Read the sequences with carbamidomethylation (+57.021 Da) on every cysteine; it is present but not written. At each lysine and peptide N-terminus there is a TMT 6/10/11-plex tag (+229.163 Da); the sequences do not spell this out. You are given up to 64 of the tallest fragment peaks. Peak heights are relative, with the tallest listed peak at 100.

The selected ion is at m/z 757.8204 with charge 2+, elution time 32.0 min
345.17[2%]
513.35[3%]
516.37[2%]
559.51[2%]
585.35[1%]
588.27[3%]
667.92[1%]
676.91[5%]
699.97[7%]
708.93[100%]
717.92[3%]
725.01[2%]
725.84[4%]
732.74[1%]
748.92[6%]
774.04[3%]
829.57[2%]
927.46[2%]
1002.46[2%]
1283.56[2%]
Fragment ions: 516.37 -> b3, 585.35 -> b4-H3PO4, 588.27 -> y5, 708.93 -> prec-H3PO4(2+), 748.92 -> prec-H2O(2+), 829.57 -> b6-H3PO4, 927.46 -> b6, 1283.56 -> b9
Putative IDs:
#1 DGNS(ph)EDQVEGR (confidence 0.90)
Mods: phosphorylation on S4
Elemental formula: C53[13C]4H93N17[15N]O28P
Calculated monoisotopic mass: 1513.6249 Da
Share of listed intensity explained: 77%
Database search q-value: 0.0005
Protein: Protein phosphatase 1 regulatory subunit 1B (Ppp1r1b, Q60829)
Location: 168-178
Protein's organism: Mus musculus

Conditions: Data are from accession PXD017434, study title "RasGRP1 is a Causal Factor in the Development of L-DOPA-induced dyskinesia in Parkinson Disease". Sample from Mus musculus. Recorded for this sample: material: striatum; treatment: L-DOPA; extract: phosphopeptide enrichment (Fe-NTA). The digesting enzyme was trypsin. The mass spectrometer used was Orbitrap Fusion, with CID as the fragmentation method. Fragments were measured at unit resolution, so match them within 0.5 m/z.